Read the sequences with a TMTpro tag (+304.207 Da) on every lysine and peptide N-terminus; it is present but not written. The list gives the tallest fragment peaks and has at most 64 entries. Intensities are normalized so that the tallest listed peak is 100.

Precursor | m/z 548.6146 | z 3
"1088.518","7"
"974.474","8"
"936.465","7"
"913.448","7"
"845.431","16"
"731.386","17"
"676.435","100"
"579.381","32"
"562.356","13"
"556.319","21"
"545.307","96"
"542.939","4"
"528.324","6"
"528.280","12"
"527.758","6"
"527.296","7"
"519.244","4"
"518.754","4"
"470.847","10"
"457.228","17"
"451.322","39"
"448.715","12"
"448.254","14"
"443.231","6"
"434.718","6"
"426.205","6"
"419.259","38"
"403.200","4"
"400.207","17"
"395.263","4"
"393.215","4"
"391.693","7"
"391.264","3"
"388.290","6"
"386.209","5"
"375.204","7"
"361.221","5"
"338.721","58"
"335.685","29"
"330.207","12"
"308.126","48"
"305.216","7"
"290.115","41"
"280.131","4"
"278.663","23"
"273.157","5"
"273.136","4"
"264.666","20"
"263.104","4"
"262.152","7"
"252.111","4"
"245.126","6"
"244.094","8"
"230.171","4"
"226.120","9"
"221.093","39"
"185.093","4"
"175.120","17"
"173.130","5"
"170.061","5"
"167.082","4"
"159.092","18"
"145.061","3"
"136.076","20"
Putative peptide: NHNENWPSVSR
Assignment confidence: 99%
Molecular formula: C64[13C]7H107N21[15N]2O22 | Backbone bonds with an ion: 10 of 10 | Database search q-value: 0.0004 | Protein match: Rho GTPase-activating protein 35 (Arhgap35, Q91YM2) | Protein positions: 287-297 | Precursor neutral mass: 1642.822 Da
Peaks accounted for:
Imm-W	159.09
int PS-H2O	167.08
y1	175.12
int PS	185.09
int NE	244.09
y2-NH3	245.13
int HN	252.11
y2	262.15
y5^2+	273.16
b2^2+	278.66
intact tag	305.22
b3^2+	335.69
y3	361.22
a1	391.26
b4-NH3^2+	391.69
b4^2+	400.21
b1	419.26
y4	448.25
b5-NH3^2+	448.72
b5^2+	457.23
y5-H2O	527.30
y5-NH3	528.28
a2	528.32
prec-NH3^3+	542.94
y5	545.31
b2	556.32
y6	731.39
y7	845.43
b5	913.45
y8	974.47
y9	1088.52

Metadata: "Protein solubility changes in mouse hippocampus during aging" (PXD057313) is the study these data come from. Species sampled: Mus musculus. Sample details: run type: fraction series; material: hippocampus; fraction: 34. The digestion used trypsin. Setup: Orbitrap Exploris 480, HCD.